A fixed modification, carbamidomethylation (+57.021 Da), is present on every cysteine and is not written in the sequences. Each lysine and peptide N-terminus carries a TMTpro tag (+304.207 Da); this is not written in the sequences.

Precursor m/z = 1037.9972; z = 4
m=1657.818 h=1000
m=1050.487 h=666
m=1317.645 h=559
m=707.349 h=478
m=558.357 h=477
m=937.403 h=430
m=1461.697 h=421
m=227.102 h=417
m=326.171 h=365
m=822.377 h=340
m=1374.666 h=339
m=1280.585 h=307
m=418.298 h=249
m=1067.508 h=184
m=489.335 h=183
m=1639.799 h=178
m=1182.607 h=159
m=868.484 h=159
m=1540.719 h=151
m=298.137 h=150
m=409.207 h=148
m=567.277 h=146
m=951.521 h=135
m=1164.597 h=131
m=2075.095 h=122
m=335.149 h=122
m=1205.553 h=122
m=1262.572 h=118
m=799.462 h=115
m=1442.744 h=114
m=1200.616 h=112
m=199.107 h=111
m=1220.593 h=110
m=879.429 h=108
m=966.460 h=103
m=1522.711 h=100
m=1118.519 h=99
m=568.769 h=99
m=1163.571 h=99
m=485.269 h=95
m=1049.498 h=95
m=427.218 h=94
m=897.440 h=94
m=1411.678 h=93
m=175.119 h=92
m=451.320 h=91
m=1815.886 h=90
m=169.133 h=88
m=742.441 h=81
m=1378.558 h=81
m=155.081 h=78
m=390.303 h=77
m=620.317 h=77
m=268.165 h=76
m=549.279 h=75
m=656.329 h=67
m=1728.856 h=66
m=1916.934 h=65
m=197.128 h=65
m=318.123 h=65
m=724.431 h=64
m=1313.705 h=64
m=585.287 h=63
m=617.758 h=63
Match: LAS(+79.97)PSGS(+79.97)TSSGLEVVAPEVTSAPVSGPGILDDSATICR
Assignment confidence: moderate, 80%
Other possibilities: LAS(+79.97)PSGST(+79.97)SSGLEVVAPEVTSAPVSGPGILDDSATICR [very low, 10%]; LAS(+79.97)PSGSTS(+79.97)SGLEVVAPEVTSAPVSGPGILDDSATICR [very low, 5%]
Protein match: Transcription intermediary factor 1-beta (Trim28, Q62318) | Measured neutral mass: 4147.960 Da
Peak assignments for the first candidate:
mz,ion
155.081,int(GP)
169.133,int(PV-CO)
175.119,y1
197.128,int(PV)
199.107,int(PE-CO)
227.102,int(PE)
268.165,int(VAP)
298.137,int(APE)
318.123,y2-NH3
326.171,int(PEV)
335.149,y2
390.303,a1
418.298,b1
427.218,int(PEVT)
489.335,b2
549.279,y4
558.357,b3-H3PO4
585.287,int(PEVTSA)
620.317,y5
656.329,b3
707.349,y6
742.441,b5-H3PO4
799.462,b6-H3PO4
822.377,y7
879.429,b6-H2O
897.440,b6
937.403,y8
966.460,b7-H3PO4
1050.487,y9
1067.508,b8-H3PO4
1163.571,y10
1220.593,y11
1317.645,y12
1374.666,y13
1378.558,b11-H2O
1411.678,b12-H3PO4
1461.697,y14
1540.719,b13-H3PO4
1639.799,b14-H3PO4
1657.818,y16
1728.856,y17
1815.886,y18
1916.934,y19

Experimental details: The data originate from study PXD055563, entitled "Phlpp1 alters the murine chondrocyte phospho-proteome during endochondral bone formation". Taxon: Mus musculus. The sample: material: chondrocytes; extract: phosphopeptide enriched (Fe-NTA); fraction: 02. Digestion protease: trypsin. The mass spectrometer used for acquisition was Orbitrap Fusion Lumos.